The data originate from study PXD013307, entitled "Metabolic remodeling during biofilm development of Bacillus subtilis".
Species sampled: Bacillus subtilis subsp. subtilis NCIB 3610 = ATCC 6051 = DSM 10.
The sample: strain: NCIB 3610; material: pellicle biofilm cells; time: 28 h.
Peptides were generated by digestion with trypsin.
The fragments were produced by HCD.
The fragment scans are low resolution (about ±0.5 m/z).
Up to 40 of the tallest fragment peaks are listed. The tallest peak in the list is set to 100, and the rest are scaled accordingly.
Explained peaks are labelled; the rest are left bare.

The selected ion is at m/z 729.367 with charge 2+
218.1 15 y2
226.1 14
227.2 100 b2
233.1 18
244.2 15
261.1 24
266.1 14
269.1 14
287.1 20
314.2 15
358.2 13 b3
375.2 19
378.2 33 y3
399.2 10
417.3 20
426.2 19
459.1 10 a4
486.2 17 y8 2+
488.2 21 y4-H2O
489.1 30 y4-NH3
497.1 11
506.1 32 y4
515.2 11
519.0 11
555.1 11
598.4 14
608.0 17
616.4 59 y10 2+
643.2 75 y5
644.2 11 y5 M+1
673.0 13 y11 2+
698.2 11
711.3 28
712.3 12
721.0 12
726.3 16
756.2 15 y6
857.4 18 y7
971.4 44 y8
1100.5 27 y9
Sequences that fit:
- LIMENTLHQC[Carbamidomethyl]AK 0.99
PTMs: carbamidomethylation on C10 | Calculated monoisotopic mass: 1456.7167 Da | Intensity explained: 60% | Protein: RsbT co-antagonist protein RsbRC (rsbRC, O31856) | Species: Bacillus subtilis | Precursor neutral mass: 1456.719 Da | Residues whose order the peaks leave open: A11-K12